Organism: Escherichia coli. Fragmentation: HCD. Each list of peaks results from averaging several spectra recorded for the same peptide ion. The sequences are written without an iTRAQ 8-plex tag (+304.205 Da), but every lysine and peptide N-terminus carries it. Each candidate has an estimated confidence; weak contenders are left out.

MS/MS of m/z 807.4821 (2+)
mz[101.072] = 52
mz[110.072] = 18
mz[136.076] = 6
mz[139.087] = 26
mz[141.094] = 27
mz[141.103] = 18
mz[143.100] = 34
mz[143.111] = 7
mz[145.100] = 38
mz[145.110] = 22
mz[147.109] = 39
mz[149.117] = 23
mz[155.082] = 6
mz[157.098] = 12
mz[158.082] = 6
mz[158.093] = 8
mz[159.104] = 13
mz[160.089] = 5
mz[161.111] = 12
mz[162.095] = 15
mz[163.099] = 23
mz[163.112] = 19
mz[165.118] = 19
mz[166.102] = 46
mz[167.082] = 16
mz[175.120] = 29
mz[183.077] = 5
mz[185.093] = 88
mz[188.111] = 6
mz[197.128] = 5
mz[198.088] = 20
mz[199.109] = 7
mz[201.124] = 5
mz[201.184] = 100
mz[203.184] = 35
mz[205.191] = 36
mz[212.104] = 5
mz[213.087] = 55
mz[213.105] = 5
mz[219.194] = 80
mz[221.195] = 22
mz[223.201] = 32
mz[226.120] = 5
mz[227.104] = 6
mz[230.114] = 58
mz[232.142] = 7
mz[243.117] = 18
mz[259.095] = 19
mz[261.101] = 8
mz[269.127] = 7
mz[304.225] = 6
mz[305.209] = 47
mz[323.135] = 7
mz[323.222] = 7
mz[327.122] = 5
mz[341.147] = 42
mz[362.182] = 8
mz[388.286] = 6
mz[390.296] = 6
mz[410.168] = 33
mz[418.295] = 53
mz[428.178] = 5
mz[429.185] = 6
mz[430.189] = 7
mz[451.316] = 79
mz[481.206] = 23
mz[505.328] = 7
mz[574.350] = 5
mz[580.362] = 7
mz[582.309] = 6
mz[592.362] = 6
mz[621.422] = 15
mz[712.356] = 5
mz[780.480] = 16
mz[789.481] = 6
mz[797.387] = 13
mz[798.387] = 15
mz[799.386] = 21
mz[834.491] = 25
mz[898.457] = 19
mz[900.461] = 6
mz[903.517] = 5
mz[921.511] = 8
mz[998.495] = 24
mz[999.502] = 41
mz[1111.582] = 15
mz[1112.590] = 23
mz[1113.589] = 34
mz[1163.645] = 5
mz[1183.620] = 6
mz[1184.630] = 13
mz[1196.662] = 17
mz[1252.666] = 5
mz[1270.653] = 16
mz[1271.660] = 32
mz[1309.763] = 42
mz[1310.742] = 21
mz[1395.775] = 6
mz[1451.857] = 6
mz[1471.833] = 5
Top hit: ISSLESLEK
Estimated confidence: probable, 90%
Modifications: only the fixed ones
Molecular formula: C57[13C]14H124N16[15N]2O23
Share of listed intensity explained: 14%
Backbone bonds with an ion: 7 of 8
Organism: Escherichia coli
Stretches of unproven order: L4-E5
Annotated peaks:
451.32: y1
418.30: b1
305.21: cleaved tag
834.49: b5
1196.66: y8
780.48: y4
921.51: b6
505.33: b2
580.36: y2
390.30: a1
592.36: b3
574.35: b3-H2O
903.52: b6-H2O
1163.65: b8